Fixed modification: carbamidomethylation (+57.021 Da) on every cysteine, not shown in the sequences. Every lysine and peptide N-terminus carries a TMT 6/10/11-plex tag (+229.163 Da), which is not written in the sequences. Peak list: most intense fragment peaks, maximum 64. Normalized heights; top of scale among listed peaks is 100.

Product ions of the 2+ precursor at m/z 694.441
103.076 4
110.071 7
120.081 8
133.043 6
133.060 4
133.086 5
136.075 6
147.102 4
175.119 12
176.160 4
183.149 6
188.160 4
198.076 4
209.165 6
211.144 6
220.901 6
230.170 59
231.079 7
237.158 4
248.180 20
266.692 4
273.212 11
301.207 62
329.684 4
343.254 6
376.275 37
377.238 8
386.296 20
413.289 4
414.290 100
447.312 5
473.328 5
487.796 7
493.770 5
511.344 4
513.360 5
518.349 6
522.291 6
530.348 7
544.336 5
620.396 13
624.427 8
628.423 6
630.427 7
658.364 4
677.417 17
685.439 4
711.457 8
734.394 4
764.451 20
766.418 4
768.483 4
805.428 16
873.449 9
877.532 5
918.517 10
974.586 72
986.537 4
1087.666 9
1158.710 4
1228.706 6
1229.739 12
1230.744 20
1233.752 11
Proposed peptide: ALPLSGPFK
Estimated confidence: secure
Other possibilities: nothing close
Molecular formula: C61[13C]8H112N12[15N]2O15
Explained intensity: 63%
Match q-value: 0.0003
Protein match: Leucine-binding protein domain-containing protein (DQK91_20595, A0A6P1ZBK3)
Taxon: Oceanidesulfovibrio marinus
Peptide ends: one end was not made by the enzyme
Residues whose order the peaks leave open: P7-F8
Assigned peaks:
103.076 4 unassigned
110.071 7 unassigned
120.081 8 F immonium
133.043 6 unassigned
133.060 4 unassigned
133.086 5 unassigned
136.075 6 unassigned
147.102 4 unassigned
175.119 12 unassigned
176.160 4 unassigned
183.149 6 int. LP-CO
188.160 4 unassigned
198.076 4 unassigned
209.165 6 unassigned
211.144 6 int. LP
220.901 6 unassigned
230.170 59 intact tag
231.079 7 unassigned
237.158 4 unassigned
248.180 20 unassigned
266.692 4 unassigned
273.212 11 a1
301.207 62 b1
329.684 4 unassigned
343.254 6 unassigned
376.275 37 y1
377.238 8 unassigned
386.296 20 a2
413.289 4 unassigned
414.290 100 b2
447.312 5 unassigned
473.328 5 unassigned
487.796 7 y7^2
493.770 5 unassigned
511.344 4 b3
513.360 5 unassigned
518.349 6 unassigned
522.291 6 unassigned
530.348 7 unassigned
544.336 5 y8^2
620.396 13 y3
624.427 8 b4
628.423 6 unassigned
630.427 7 unassigned
658.364 4 unassigned
677.417 17 y4
685.439 4 precursor-H2O^2
711.457 8 b5
734.394 4 unassigned
764.451 20 y5
766.418 4 unassigned
768.483 4 b6
805.428 16 unassigned
873.449 9 unassigned
877.532 5 y6
918.517 10 unassigned
974.586 72 y7
986.537 4 unassigned
1087.666 9 y8
1158.710 4 unassigned
1228.706 6 unassigned
1229.739 12 unassigned
1230.744 20 unassigned
1233.752 11 unassigned

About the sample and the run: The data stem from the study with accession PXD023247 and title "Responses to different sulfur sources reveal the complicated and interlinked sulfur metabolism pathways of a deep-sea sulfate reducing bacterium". organism=Oceanidesulfovibrio marinus. The sample: run type: fraction series; strain: CS1; material: cells. The protease here was trypsin. How were the spectra acquired? On Q Exactive Plus, using HCD.